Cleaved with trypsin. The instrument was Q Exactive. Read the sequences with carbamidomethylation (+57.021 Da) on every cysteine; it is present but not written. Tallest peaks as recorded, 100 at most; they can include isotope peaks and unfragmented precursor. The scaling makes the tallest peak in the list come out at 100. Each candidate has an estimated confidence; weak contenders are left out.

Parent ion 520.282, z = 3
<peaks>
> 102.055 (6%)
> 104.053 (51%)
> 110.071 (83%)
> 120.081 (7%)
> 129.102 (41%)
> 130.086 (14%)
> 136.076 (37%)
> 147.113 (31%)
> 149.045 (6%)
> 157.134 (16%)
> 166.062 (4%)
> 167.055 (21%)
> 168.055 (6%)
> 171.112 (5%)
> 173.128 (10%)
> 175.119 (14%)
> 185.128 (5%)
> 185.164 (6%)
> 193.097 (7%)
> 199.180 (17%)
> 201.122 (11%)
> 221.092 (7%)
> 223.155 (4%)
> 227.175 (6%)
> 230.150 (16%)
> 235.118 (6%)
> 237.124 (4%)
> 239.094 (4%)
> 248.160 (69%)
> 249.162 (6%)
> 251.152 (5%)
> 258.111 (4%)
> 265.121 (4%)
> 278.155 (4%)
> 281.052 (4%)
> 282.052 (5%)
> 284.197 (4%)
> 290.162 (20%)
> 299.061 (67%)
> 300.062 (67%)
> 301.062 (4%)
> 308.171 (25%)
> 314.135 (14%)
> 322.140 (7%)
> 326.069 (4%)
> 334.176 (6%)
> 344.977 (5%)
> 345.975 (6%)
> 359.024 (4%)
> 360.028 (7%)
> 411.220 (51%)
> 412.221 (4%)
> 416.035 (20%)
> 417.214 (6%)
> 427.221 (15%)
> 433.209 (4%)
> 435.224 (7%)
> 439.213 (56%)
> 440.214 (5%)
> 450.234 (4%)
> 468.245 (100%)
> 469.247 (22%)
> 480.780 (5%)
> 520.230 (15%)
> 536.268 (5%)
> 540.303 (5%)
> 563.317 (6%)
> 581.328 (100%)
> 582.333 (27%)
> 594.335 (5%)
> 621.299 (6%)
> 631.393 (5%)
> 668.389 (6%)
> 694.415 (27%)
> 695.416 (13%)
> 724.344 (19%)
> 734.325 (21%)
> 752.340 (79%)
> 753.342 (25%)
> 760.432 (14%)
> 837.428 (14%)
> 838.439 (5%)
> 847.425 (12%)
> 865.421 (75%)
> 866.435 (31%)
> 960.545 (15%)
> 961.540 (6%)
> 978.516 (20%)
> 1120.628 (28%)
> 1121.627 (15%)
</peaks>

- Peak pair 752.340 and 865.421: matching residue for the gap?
  The match is leucine or isoleucine (L/I): gap 113.081, residue mass 113.084.

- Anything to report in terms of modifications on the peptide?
  No, none to report.

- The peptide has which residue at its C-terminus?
  Lysine (K).

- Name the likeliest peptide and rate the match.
    MGLHPSEIIIGYTK	firm

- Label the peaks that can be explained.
  102.055: imm E; 104.053: imm M; 110.071: imm H; 129.102: y1-H2O; 130.086: y1-NH3; 136.076: imm Y; 147.113: y1; 171.112: int. GL; 193.097: int. GY-CO; 199.180: int. II-CO; 221.092: int. GY; 223.155: int. LH-CO; 227.175: int. II; 230.150: y2-H2O; 235.118: int. HP; 248.160: y2; 249.162: y2 M+1; 251.152: int. LH; 284.197: int. IIG; 308.171: int. GLH; 314.135: int. PSE; 322.140: int. GYT; 334.176: int. IGY; 411.220: y3; 412.221: y3 M+1; 427.221: int. PSEI; 433.209: b8++; 435.224: int. IGYT; 439.213: b4; 440.214: b4 M+1; 450.234: y4-H2O; 468.245: y4; 469.247: y4 M+1; 536.268: b5; 540.303: int. PSEII; 563.317: y5-H2O; 581.328: y5; 582.333: y5 M+1; 694.415: y6; 695.416: y6 M+1; 724.344: a7; 734.325: b7-H2O; 752.340: b7; 753.342: b7 M+1; 837.428: a8; 838.439: a8 M+1; 847.425: b8-H2O; 865.421: b8; 978.516: b9; 1120.628: y10; 1121.627: y10 M+1